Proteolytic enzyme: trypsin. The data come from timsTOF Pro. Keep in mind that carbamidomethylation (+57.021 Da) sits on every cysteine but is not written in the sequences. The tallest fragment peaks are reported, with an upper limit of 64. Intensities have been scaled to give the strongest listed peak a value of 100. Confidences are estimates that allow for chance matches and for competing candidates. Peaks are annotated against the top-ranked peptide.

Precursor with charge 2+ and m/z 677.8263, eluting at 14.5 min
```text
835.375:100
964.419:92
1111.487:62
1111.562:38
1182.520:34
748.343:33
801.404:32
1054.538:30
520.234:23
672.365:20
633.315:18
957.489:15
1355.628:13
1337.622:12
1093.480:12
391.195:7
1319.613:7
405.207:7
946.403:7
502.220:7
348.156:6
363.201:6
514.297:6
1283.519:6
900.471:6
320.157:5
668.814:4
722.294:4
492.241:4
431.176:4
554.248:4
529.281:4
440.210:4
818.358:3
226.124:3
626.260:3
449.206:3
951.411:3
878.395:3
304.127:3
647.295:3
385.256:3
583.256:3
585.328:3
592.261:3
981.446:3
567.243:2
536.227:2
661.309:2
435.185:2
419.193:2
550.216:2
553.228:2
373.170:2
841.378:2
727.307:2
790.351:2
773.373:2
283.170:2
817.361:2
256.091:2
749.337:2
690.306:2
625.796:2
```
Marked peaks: 373.170 = internal GVES, 385.256 = y3, 514.297 = y4, 554.248 = b6, 585.328 = y5, 668.814 = parent-H2O++, 672.365 = y6, 801.404 = y7, 841.378 = b9, 900.471 = y8, 957.489 = y9, 1054.538 = y10, 1111.562 = y11
Candidate peptides:
1. DQGPGVESAELPR (high, 99%)
Molecular formula: C56H91N17O22
Explained intensity: 23%
Observed mass: 1353.638 Da